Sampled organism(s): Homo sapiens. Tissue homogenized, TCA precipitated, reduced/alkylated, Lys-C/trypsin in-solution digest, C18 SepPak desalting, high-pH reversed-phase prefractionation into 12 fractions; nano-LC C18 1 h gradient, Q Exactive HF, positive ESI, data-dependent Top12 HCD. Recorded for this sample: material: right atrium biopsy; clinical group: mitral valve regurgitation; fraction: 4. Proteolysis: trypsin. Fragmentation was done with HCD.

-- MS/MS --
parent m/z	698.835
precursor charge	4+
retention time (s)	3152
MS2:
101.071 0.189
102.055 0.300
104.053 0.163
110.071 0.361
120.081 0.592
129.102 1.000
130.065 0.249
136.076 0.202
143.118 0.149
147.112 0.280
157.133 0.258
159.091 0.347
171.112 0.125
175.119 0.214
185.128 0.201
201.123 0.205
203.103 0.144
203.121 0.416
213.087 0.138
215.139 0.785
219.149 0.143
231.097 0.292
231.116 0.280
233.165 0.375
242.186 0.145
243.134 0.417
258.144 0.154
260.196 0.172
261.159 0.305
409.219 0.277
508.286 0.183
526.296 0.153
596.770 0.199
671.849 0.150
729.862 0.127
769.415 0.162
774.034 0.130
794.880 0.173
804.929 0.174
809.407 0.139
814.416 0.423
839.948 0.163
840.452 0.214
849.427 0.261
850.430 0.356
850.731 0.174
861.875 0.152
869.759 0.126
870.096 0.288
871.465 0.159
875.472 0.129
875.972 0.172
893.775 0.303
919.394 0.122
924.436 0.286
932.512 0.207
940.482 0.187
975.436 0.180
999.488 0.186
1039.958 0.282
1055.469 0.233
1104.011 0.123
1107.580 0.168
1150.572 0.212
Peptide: LETELKELNTQWDHMC(+57.02)QQVYAR (very high, 99%)
Mods: carbamidomethylation on C16
Intensity explained: 33%
Backbone bonds with an ion: 12 of 21
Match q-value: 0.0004
Species: Homo sapiens
Precursor neutral mass: 2791.311 Da
Residues the ladder does not order: L1-E2, T3-E4, L8-N9, T10-D13, C16-Q18, Y20-A21
Identified fragments: 175.119 (y1), 409.219 (y3), 508.286 (y4), 924.436 (y7), 1055.469 (y8), 596.770 (y9^2), 861.875 (y13^2), 975.436 (y15^2), 1039.958 (y16^2), 1104.011 (y17^2), 774.034 (y18^3), 850.731 (y20^3), 243.134 (b2), 215.139 (a2), 101.071 (imm Q), 102.055 (imm E), 104.053 (imm M), 110.071 (imm H), 136.076 (imm Y), 159.091 (imm W)